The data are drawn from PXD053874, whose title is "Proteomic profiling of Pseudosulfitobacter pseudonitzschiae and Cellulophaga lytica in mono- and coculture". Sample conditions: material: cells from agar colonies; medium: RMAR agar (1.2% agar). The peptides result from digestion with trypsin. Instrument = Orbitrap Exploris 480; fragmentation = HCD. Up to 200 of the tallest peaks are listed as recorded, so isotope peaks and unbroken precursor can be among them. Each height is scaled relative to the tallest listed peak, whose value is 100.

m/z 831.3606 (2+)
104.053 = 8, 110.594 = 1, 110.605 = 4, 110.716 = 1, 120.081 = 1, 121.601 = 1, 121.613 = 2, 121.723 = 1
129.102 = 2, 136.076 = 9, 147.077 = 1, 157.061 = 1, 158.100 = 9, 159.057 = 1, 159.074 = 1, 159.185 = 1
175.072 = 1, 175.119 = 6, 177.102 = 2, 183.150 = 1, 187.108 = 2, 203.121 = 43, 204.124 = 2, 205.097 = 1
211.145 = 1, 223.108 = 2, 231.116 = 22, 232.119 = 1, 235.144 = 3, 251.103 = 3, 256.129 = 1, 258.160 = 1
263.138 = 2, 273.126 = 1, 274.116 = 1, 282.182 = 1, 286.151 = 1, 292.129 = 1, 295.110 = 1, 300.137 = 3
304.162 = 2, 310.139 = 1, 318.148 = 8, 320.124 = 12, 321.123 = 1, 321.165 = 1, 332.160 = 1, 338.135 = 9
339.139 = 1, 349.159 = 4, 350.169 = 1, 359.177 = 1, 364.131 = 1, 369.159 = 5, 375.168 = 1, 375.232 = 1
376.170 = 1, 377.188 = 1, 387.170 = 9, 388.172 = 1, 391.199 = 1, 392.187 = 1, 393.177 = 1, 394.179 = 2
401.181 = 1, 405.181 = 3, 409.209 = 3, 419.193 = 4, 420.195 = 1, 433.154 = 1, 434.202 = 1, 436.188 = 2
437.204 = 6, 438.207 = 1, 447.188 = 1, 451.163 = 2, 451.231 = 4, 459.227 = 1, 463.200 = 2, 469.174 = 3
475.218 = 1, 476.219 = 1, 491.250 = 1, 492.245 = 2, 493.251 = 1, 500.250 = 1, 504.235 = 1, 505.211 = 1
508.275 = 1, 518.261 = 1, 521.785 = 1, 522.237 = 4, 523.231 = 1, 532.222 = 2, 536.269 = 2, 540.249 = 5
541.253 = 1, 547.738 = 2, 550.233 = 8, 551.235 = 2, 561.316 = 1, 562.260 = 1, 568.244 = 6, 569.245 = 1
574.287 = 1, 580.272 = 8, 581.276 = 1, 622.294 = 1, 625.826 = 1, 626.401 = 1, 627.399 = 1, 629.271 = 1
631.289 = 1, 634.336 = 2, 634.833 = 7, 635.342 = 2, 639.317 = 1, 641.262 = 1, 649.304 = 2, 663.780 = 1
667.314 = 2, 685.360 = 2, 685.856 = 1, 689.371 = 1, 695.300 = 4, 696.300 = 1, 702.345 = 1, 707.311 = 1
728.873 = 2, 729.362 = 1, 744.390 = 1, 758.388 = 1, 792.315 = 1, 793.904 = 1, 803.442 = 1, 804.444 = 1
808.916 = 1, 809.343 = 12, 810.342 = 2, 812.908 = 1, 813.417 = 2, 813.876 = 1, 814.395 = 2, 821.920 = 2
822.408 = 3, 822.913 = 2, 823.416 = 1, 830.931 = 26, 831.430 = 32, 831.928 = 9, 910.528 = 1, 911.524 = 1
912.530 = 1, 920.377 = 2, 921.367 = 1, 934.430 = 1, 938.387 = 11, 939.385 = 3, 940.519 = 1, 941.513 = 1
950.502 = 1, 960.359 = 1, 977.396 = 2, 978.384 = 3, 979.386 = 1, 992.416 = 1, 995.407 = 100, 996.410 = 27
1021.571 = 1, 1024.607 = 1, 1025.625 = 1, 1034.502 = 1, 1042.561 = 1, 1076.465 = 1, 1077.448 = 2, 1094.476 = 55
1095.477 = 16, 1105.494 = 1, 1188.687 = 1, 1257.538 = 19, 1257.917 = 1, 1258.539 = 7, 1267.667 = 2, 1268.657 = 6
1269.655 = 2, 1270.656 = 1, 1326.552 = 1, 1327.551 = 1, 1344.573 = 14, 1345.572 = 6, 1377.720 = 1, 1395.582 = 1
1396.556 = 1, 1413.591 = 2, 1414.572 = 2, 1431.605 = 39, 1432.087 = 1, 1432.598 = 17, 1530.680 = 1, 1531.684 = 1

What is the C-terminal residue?
Arginine, symbol R.

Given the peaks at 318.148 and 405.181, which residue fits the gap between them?
The observed gap, 87.033, agrees with the residue mass of serine (S), 87.032.

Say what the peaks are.
175.119 [y1], 304.162 [y2], 451.231 [y3], 580.272 [y4], 695.300 [y5], 809.343 [y6], 938.387 [y7], 995.407 [y8], 1094.476 [y9], 547.738 [y9^2+], 1257.538 [y10], 629.271 [y10^2+], 1344.573 [y11], 1431.605 [y12], 1530.680 [y13], 231.116 [b2], 318.148 [b3], 405.181 [b4], 568.244 [b5], 667.314 [b6], 286.151 [y2-H2O], 434.202 [y3-NH3], 562.260 [y4-H2O], 792.315 [y6-NH3], 920.377 [y7-H2O], 921.367 [y7-NH3], 977.396 [y8-H2O], 978.384 [y8-NH3], 1076.465 [y9-H2O], 1077.448 [y9-NH3], 1326.552 [y11-H2O], 663.780 [y11-H2O^2+], 1413.591 [y12-H2O], 1414.572 [y12-NH3], 300.137 [b3-H2O], 387.170 [b4-H2O], 550.233 [b5-H2O], 649.304 [b6-H2O], 203.121 [a2], 377.188 [a4], 540.249 [a5], 639.317 [a6], 147.077 [int SS-CO], 157.061 [int SS-H2O], 175.072 [int SS], 187.108 [int VS], 223.108 [int SY-CO], 235.144 [int YV-CO], 251.103 [int SY], 263.138 [int YV], 320.124 [int SSY-H2O], 332.160 [int SYV-H2O], 338.135 [int SSY], 350.169 [int SYV], 437.204 [int VSSY], 104.053 [M immonium], 120.081 [F immonium], 136.076 [Y immonium], 204.124 [a2 isotope], 232.119 [b2 isotope], 339.139 [int SSY isotope], 388.172 [b4-H2O isotope], 438.207 [int VSSY isotope], 541.253 [a5 isotope], 551.235 [b5-H2O isotope], 569.245 [b5 isotope], 581.276 [y4 isotope], 696.300 [y5 isotope], 810.342 [y6 isotope], 939.385 [y7 isotope], 979.386 [y8-NH3 isotope], 996.410 [y8 isotope], 1095.477 [y9 isotope], 1258.539 [y10 isotope], 1327.551 [y11-H2O isotope], 1345.572 [y11 isotope], 1432.598 [y12 isotope], 1531.684 [y13 isotope]

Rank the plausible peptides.
1. MVSSYVGENDEFER, probability 99%

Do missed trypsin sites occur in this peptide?
No site was missed.